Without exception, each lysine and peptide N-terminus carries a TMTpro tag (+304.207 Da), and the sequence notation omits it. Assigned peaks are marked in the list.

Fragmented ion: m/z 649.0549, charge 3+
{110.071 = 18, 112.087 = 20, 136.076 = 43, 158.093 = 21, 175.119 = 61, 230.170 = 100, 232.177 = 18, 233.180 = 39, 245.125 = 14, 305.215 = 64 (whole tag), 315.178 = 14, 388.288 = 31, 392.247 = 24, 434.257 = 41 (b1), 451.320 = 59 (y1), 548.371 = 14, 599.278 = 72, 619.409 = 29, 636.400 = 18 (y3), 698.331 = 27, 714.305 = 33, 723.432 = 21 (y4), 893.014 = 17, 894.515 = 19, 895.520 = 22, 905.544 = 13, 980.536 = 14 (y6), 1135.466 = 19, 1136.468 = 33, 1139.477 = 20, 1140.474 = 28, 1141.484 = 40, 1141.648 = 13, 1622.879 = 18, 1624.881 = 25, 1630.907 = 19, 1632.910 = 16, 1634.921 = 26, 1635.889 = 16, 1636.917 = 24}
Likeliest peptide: EVKEQSGQK [good, 90%]
Formula: C66[13C]21H148N16[15N]6O26 | Mass error: -1.7 ppm | Matched intensity: 19% | Backbone bonds with an ion: 5 of 8 | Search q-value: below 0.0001 | Observed mass: 1944.143 Da

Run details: The sample under study is from Homo sapiens. Recorded for this sample: strain: LNCaP; material: nuclear lysate. Proteins were digested with trypsin. Instrument = Orbitrap Exploris 480; fragmentation = HCD.